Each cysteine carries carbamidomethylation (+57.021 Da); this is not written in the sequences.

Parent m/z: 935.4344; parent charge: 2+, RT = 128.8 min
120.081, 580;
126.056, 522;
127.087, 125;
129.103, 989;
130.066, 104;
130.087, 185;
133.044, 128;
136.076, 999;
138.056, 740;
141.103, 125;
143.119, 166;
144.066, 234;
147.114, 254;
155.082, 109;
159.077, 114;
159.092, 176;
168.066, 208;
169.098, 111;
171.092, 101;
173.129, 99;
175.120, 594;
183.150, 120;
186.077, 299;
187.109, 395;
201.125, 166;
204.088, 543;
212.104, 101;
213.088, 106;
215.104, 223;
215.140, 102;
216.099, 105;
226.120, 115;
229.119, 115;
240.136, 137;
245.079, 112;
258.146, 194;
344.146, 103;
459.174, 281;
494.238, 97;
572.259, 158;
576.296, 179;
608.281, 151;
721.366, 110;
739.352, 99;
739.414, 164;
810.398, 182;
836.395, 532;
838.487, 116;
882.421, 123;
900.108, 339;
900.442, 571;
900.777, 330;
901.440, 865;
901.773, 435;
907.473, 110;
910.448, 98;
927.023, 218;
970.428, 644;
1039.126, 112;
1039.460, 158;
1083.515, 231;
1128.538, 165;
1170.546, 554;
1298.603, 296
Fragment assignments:
175.120  y1 +R
576.296  y4 +CQL
810.398  y6 +AY
970.428  y7 +C
1083.515  y8 +I
1170.546  y9 +S
1298.603  y10 +Q
215.104  b2 +DV
344.146  b3 +E
459.174  b4 +D
572.259  b5 +L
900.442  b8 +QSI
882.421  b8-18
187.109  a2
133.044  imm C(cam)
136.076  imm Y
First choice: DVEDLQSICAYCQLR, 99%
Modifications: only the fixed ones
Formula: C77H124N22O28S2
Error: +7.8 ppm
Matched intensity: 33%
Bond coverage: 10 of 14
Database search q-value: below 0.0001
Protein: tyrosinase (A0A8R2R5Q3)
Species: Bombyx mori
Order taken from the database: D1-V2, A10-Y11, C12-L14

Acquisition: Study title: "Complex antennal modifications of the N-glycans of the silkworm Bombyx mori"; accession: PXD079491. The sample was prepared from Bombyx mori. Sample details: extract: HILIC glycopeptide enrichment, trypsin in-solution digest. Proteins were subjected to digestion with trypsin. Which instrument and fragmentation? Q Exactive HF and HCD.